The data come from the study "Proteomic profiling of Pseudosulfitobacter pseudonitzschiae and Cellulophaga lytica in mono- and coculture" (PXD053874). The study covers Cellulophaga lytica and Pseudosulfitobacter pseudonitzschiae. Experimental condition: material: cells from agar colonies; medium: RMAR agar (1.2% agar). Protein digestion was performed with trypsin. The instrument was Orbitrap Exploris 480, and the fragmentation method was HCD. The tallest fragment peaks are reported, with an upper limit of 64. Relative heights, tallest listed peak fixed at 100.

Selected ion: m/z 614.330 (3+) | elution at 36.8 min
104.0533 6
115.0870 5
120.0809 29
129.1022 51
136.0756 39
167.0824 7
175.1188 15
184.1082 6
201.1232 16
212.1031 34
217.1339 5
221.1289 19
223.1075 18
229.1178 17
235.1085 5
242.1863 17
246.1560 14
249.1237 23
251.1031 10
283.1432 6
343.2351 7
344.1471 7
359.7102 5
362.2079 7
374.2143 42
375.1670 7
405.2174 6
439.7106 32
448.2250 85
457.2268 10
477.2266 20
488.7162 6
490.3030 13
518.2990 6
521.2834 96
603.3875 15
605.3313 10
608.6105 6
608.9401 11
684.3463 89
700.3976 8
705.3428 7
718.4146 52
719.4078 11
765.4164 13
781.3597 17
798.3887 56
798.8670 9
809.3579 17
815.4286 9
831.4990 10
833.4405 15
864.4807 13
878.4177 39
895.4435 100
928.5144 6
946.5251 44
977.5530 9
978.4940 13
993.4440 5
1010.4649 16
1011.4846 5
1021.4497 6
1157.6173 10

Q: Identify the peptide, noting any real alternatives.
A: LKTFIDIDPNYFQAR (good)

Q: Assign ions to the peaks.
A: 895.4435 y_7, 521.2834 y_4, 684.3463 y_5, 448.2250 y_7++, 798.3887 y_6, 718.4146 b_6, 946.5251 b_8, 374.2143 y_3, 878.4177 y_7-NH3, 136.0756 immonium Y, 212.1031 internal PN, 439.7106 y_7-NH3++, 120.0809 immonium F, 249.1237 internal TF, 221.1289 internal TF-CO, 781.3597 y_6-NH3, 229.1178 internal ID, 242.1863 b_2, 1010.4649 y_8, 201.1232 internal ID-CO, 175.1188 y_1, 603.3875 b_5, 246.1560 y_2, 490.3030 b_4, 457.2268 internal IDID, 831.4990 b_7, 1157.6173 b_10, 700.3976 b_6-H2O, 344.1471 internal DID, 375.1670 internal PNY, 362.2079 internal TFI, 343.2351 b_3, 928.5144 b_8-H2O, 184.1082 internal PN-CO, 359.7102 b_6++, 993.4440 y_8-NH3